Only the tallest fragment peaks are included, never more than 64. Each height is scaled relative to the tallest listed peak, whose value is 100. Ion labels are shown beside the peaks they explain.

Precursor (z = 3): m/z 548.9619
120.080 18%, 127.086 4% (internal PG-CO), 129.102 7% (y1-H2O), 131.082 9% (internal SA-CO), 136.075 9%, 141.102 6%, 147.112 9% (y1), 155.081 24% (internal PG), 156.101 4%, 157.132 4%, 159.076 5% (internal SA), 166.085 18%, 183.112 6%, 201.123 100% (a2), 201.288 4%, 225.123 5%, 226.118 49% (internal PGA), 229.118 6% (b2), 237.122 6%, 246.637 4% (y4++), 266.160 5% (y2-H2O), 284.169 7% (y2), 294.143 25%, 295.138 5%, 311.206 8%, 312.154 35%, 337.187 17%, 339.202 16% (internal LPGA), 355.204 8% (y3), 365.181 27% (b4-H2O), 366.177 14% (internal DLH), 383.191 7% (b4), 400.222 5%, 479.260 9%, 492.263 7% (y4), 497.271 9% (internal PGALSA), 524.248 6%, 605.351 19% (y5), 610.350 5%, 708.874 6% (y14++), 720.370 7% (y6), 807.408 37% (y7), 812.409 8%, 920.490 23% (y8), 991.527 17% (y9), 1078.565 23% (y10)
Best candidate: DLPGALSALSDLHAHK
Match probability: 0.99
Monoisotopic mass: 1643.8631 Da | Error: +0.5 ppm | Intensity explained: 69% | Cleavages seen: 12 of 15 | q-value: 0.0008 | Termini: one end was not made by the enzyme | Order not fixed by the main ion series: D1-L2, P3-G4, A5-L6

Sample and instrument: Proteolytic enzyme: trypsin. Spectra from Q Exactive Plus.